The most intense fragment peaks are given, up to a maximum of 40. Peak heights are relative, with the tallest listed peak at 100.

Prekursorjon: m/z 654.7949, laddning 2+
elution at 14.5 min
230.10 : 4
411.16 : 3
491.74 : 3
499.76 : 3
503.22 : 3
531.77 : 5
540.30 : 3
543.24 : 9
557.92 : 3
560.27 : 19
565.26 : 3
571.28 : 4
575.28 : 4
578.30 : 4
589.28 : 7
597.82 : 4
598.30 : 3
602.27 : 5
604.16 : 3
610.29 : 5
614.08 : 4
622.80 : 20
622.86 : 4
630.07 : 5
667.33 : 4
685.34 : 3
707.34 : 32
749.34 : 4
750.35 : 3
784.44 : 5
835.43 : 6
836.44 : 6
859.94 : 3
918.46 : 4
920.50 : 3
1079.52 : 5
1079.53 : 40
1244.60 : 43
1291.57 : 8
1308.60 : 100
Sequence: DNPM[Oxidation]KFPC[Carbamidomethyl]QR
Confidence: fairly high, 90%
Modified residues: oxidation on M4 and carbamidomethylation on C8; Monoisotopic mass: 1307.5751 Da; Mass error: +0.1 ppm; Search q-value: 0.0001; From protein: Complement C3 (C3, Q2UVX4); Location: 698-707; Precursor neutral mass: 1307.575 Da; Order taken from the database: D1-N2, P7-R10
Peak labels: 491.74: y7(2+) | 543.24: y4-NH3 | 560.27: y4 | 602.27: b5 | 622.80: p-CH4SO(2+) | 685.34: b6-CH4SO | 707.34: y5 | 749.34: b6 | 835.43: y6 | 1079.52: y8 | 1308.60: p

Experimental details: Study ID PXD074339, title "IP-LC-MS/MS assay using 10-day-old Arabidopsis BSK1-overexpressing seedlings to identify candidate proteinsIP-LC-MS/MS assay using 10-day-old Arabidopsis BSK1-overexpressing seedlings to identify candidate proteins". Source organism: Arabidopsis thaliana. Seedling proteins extracted in sucrose/Tris buffer, anti-GFP magnetic bead immunoprecipitation, DTT reduction, iodoacetamide alkylation, trypsin digestion; Easy-nLC 1200 coupled to timsTOF Pro LC-MS/MS. The sample: material: seedlings; time: 10 days; extract: anti-GFP immunoprecipitation. Proteins were proteolysed with trypsin. Mass spectrometer: timsTOF Pro. Fragmentation method: CID.